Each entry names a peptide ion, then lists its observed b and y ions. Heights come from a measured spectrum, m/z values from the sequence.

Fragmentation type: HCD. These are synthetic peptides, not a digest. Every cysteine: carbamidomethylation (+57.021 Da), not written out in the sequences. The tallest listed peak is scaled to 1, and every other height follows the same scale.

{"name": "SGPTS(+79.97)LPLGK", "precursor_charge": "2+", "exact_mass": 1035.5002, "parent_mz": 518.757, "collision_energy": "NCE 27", "x": [145.061, 147.113, 204.134, 242.114, 317.218, 343.161, 414.271, 446.731, 475.241, 527.355, 694.354, 795.401, 892.454], "I": [0.060, 0.100, 0.170, 0.030, 0.040, 0.040, 0.290, 1.000, 0.170, 0.080, 0.080, 0.040, 0.060], "ann": ["b2", "y1", "y2", "b3", "y3", "b4", "y4", "y8(2+)", "y9(2+)", "y5", "y6", "y7", "y8"]}

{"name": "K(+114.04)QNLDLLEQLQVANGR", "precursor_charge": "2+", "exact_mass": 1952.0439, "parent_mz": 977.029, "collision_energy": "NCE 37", "x": [175.119, 232.140, 346.183, 371.204, 417.220, 516.289, 598.331, 644.347, 757.432, 885.490, 939.526, 1014.533, 1127.617, 1240.701, 1355.728, 1468.812, 1582.855, 1721.918], "I": [0.470, 0.190, 0.290, 0.370, 0.620, 0.340, 0.140, 0.390, 0.440, 0.640, 0.100, 0.910, 0.880, 0.990, 1.000, 0.470, 0.710, 0.090], "ann": ["y1", "y2", "y3", "b2", "y4", "y5", "b4", "y6", "y7", "y8", "b7", "y9", "y10", "y11", "y12", "y13", "y14", "b14"]}

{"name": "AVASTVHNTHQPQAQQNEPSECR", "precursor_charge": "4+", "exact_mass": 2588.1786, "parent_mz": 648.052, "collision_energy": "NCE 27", "x": [171.113, 242.150, 324.642, 335.150, 464.192, 524.262, 551.224, 566.948, 573.786, 604.963, 647.977, 648.277, 686.342, 721.860, 777.320, 785.890, 807.032, 849.919, 891.362, 906.940, 971.462, 1018.506, 1146.565], "I": [0.100, 0.020, 0.190, 0.040, 0.020, 0.020, 0.060, 0.010, 0.050, 0.030, 0.150, 1.000, 0.070, 0.120, 0.050, 0.190, 0.020, 0.130, 0.060, 0.090, 0.070, 0.010, 0.040], "ann": ["b2", "b3", "y5(2+)", "y2", "y3", "b15(3+)", "y4", "b16(3+)", "b11(2+)", "b17(3+)", "b18(3+)", "y5", "b13(2+)", "b14(2+)", "y6", "b15(2+)", "y21(3+)", "b16(2+)", "y7", "b17(2+)", "b18(2+)", "b10", "b11"]}

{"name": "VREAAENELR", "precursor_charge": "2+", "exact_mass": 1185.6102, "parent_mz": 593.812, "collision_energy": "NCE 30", "x": [175.119, 256.177, 288.203, 385.219, 450.215, 456.257, 527.294, 531.289, 544.278, 656.336, 660.331, 731.368, 770.379, 802.405, 899.422, 931.448, 1012.506], "I": [0.370, 0.090, 0.950, 0.070, 0.070, 0.020, 0.050, 0.170, 0.060, 0.200, 0.070, 0.100, 0.110, 0.180, 1.000, 0.410, 0.210], "ann": ["y1", "b2", "y2", "b3", "b8(2+)", "b4", "b5", "y4", "y9(2+)", "b6", "y5", "y6", "b7", "y7", "b8", "y8", "b9"]}

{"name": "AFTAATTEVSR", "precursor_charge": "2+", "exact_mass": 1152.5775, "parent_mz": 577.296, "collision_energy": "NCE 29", "x": [175.119, 219.113, 262.151, 320.160, 361.219, 462.235, 468.243, 490.262, 591.310, 692.357, 763.394, 834.432, 935.479], "I": [0.080, 0.480, 0.070, 0.230, 0.090, 0.020, 0.030, 0.140, 0.320, 0.820, 1.000, 0.590, 0.780], "ann": ["y1", "b2", "y2", "b3", "y3", "b5", "y9(2+)", "y4", "y5", "y6", "y7", "y8", "y9"]}

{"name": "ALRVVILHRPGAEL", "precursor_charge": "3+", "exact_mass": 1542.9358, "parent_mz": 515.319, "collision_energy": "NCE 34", "x": [132.102, 185.128, 220.653, 261.145, 270.187, 326.729, 341.230, 390.212, 440.298, 446.754, 451.800, 486.256, 529.851, 539.366, 606.888, 642.407, 652.450, 680.415, 706.928, 736.957, 765.535, 779.416, 892.500, 902.593, 1005.584], "I": [0.510, 0.040, 0.030, 0.020, 0.090, 0.020, 0.140, 0.260, 0.160, 0.070, 0.040, 0.220, 0.400, 0.860, 0.190, 0.540, 0.930, 0.040, 1.000, 0.010, 0.360, 0.790, 0.290, 0.040, 0.050], "ann": ["y1", "b2", "b4(2+)", "y2", "b5(2+)", "b6(2+)", "b3", "y7(2+)", "b4", "y8(2+)", "b8(2+)", "y5", "b9(2+)", "b5", "b11(2+)", "b12(2+)", "b6", "y12(2+)", "b13(2+)", "y13(2+)", "b7", "y7", "y8", "b8", "y9"]}

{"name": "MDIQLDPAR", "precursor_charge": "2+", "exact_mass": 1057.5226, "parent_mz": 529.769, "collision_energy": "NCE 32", "x": [175.119, 247.075, 343.209, 350.193, 360.159, 406.735, 458.236, 488.217, 571.320, 699.378, 812.462, 927.489], "I": [0.090, 0.480, 1.000, 0.030, 0.130, 0.020, 0.220, 0.050, 0.480, 0.550, 0.220, 0.220], "ann": ["y1", "b2", "y3", "y6(2+)", "b3", "y7(2+)", "y4", "b4", "y5", "y6", "y7", "y8"]}

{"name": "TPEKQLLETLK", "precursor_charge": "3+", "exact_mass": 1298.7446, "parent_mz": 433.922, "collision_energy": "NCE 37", "x": [147.113, 199.108, 260.197, 292.656, 302.189, 328.150, 349.198, 361.245, 405.740, 456.245, 470.261, 486.808, 490.287, 551.329, 577.327, 584.304, 599.856, 603.371, 697.388, 716.455, 810.472, 844.514, 939.515, 972.609, 1101.651], "I": [1.000, 0.580, 0.580, 0.010, 0.020, 0.090, 0.030, 0.570, 0.030, 0.120, 0.040, 0.060, 0.650, 0.120, 0.020, 0.140, 0.050, 0.520, 0.100, 0.250, 0.030, 0.140, 0.030, 0.090, 0.040], "ann": ["y1", "b2", "y2", "b5(2+)", "y5(2+)", "b3", "b6(2+)", "y3", "b7(2+)", "b4", "b8(2+)", "y8(2+)", "y4", "y9(2+)", "b10(2+)", "b5", "y10(2+)", "y5", "b6", "y6", "b7", "y7", "b8", "y8", "y9"]}

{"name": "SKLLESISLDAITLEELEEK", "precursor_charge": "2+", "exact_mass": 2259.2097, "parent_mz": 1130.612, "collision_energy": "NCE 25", "x": [771.461, 990.499, 1289.647, 1489.763], "I": [0.500, 0.500, 0.500, 1.000], "ann": ["b7", "y8", "y11", "y13"]}

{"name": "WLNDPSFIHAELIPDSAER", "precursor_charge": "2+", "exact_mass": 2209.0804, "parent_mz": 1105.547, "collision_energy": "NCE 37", "x": [175.119, 300.171, 304.162, 414.214, 462.231, 529.241, 577.258, 619.312, 674.310, 713.325, 787.394, 841.431, 860.394, 900.479, 1029.521, 1100.558, 1237.617, 1310.616, 1350.701, 1423.700, 1497.770, 1584.802, 1681.854], "I": [0.360, 0.160, 0.080, 0.040, 1.000, 0.110, 0.060, 0.110, 0.820, 0.030, 0.200, 0.060, 0.070, 0.260, 0.330, 0.590, 0.690, 0.050, 0.180, 0.040, 0.040, 0.040, 0.120], "ann": ["y1", "b2", "y2", "b3", "y4", "b4", "y5", "y11(2+)", "y6", "b6", "y7", "y15(2+)", "b7", "y8", "y9", "y10", "y11", "b11", "y12", "b12", "y13", "y14", "y15"]}

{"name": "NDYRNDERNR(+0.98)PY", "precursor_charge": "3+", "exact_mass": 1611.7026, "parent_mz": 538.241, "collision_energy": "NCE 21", "x": [230.077, 279.134, 389.659, 393.140, 418.206, 454.181, 475.720, 589.253, 610.792, 667.795, 692.324, 706.363, 716.322, 749.837, 778.311], "I": [0.320, 0.670, 0.020, 0.060, 0.110, 0.030, 0.030, 0.040, 0.250, 1.000, 0.790, 0.020, 0.010, 0.230, 0.040], "ann": ["b2", "y2", "b6(2+)", "b3", "y6(2+)", "b7(2+)", "y7(2+)", "b9(2+)", "y9(2+)", "b10(2+)", "y10(2+)", "y5", "b11(2+)", "y11(2+)", "b6"]}